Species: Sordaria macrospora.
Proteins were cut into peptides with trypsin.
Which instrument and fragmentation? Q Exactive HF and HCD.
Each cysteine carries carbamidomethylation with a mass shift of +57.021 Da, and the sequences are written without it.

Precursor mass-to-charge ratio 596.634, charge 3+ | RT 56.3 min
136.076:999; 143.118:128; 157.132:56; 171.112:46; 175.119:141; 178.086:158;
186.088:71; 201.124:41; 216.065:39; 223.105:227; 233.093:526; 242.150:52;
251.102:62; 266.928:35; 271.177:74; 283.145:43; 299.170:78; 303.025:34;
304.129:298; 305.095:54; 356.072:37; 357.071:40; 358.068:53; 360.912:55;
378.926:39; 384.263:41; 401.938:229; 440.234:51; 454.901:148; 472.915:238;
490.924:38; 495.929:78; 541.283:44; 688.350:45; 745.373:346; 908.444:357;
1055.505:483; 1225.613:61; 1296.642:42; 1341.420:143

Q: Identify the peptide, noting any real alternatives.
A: YSALGAGIFYGFTHQR
Reliability: 0.99
Other contenders: none found

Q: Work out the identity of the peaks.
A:
  136.076 immonium Y
  143.118 int(LG-CO)
  171.112 int(LG)
  175.119 y1
  186.088 int(GAG)
  223.105 a2
  233.093 b2-H2O
  242.150 int(ALG)
  251.102 b2
  299.170 int(LGAG)
  304.129 b3-H2O
  440.234 y3
  541.283 y4
  688.350 y5
  745.373 y6
  908.444 y7
  1055.505 y8
  1225.613 y10
  1296.642 y11

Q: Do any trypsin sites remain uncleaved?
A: No missed sites.